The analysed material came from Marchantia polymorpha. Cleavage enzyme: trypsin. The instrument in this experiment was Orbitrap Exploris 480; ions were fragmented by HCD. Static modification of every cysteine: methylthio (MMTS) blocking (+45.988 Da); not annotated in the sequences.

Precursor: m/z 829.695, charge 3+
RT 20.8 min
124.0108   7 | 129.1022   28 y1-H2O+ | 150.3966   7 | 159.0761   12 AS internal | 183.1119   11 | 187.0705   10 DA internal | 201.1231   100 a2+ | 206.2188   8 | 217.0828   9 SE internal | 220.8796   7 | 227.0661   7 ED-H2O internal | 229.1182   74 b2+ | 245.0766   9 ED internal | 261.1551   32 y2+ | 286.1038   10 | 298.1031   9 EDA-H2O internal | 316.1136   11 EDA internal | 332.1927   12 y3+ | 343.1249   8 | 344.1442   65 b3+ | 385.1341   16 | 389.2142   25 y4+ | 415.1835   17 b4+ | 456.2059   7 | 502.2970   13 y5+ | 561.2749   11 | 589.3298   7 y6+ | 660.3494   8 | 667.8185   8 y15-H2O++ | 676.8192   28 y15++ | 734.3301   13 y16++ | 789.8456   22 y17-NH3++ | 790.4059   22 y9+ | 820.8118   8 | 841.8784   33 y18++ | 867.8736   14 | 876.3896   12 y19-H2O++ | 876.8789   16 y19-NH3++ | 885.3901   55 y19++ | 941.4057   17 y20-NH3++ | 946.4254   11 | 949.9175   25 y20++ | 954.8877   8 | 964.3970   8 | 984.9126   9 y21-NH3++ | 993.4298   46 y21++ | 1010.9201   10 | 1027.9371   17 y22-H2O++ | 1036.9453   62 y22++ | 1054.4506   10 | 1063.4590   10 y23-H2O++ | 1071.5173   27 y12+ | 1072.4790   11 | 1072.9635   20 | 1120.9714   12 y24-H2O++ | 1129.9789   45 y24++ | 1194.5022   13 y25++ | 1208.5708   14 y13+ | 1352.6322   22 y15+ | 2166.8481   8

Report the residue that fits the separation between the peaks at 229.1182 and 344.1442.
The observed gap, 115.0260, agrees with the residue mass of aspartate (D), 115.0269.

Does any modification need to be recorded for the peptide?
None.

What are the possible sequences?
1. VEDASSESSQDGSHSGHGSGSLGANK	fairly high, 90%

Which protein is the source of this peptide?
Uncharacterized protein (Mp_3g06930, A0AAF6AY61), residues 26 to 51.

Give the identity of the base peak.
Assignment for m/z 201.1231: a2+, i.e. the first 2 residues (VE), charge 1+, minus CO.